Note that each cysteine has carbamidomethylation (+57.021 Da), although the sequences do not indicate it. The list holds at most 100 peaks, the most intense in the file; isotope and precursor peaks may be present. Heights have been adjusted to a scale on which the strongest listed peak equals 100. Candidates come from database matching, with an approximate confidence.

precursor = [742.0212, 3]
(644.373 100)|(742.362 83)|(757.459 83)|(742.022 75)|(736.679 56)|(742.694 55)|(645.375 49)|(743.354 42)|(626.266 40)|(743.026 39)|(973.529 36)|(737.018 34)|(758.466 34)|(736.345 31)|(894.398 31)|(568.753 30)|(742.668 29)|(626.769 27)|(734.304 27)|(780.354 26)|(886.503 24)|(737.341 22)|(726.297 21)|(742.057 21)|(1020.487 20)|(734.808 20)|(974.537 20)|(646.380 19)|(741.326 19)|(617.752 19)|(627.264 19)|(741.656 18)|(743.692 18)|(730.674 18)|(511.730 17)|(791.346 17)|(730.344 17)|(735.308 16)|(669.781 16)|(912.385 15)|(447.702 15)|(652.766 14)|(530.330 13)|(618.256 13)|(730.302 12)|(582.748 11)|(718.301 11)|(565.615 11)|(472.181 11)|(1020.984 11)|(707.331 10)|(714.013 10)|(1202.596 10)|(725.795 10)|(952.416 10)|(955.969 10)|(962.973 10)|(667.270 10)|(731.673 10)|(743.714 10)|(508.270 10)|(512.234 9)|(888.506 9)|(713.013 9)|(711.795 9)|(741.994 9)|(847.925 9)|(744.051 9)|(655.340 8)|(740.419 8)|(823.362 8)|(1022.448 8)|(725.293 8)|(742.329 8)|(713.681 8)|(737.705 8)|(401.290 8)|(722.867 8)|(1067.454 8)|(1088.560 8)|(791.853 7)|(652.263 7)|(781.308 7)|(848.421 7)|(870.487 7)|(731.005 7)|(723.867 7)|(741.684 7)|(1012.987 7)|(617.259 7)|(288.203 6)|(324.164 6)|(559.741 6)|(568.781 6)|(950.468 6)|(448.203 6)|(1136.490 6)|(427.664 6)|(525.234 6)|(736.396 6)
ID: SPDTEHLNQNDSEINELIR - near certain, 99%
Chemical formula: C91H146N28O37 | Explained intensity: 68% | Backbone bonds with an ion: 16 of 18
Peaks accounted for: y2 (288.20), y3 (401.29), b8++ (447.70), b8++ isotope (448.20), int(NQND) (472.18), b9++ (511.73), b9++ isotope (512.23), y4 (530.33), b10-H2O++ (559.74), b10++ (568.75), b11-H2O++ (617.26), b11-NH3++ (617.75), b11-NH3++ isotope (618.26), b11++ (626.27), b11++ isotope (626.77), y5 (644.37), y5 isotope (645.38), y5 2nd isotope (646.38), b6 (667.27), b12++ (669.78), y18+++ (713.01), b13-H2O++ (725.29), b13-NH3++ (725.80), b13++ (734.30), b13++ isotope (734.81), b13++ 2nd isotope (735.31), prec-NH3+++ (736.35), prec-NH3+++ isotope (736.68), prec-NH3+++ 2nd isotope (737.02), prec+++ (742.02), prec+++ isotope (742.36), prec+++ 2nd isotope (742.69), prec+++ 3rd isotope (743.03), y6 (757.46), y6 isotope (758.47), b7 (780.35), y14++ (847.93), y14++ isotope (848.42), y7 (886.50), b8 (894.40), b16++ (912.39), y16++ (962.97), y8 (973.53), y8 isotope (974.54), y17++ (1020.49), y17++ isotope (1020.98), b9 (1022.45), y9 (1088.56), b10 (1136.49), y10 (1202.60)

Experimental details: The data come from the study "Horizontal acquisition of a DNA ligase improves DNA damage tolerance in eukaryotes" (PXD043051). The sample was sourced from Adineta vaga. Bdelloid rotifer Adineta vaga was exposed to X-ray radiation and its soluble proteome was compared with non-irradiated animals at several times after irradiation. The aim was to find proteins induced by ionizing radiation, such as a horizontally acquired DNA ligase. Recorded for this sample: material: whole animal soluble protein extract. Digestion protease: trypsin. The experiment used timsTOF Pro as its mass spectrometer.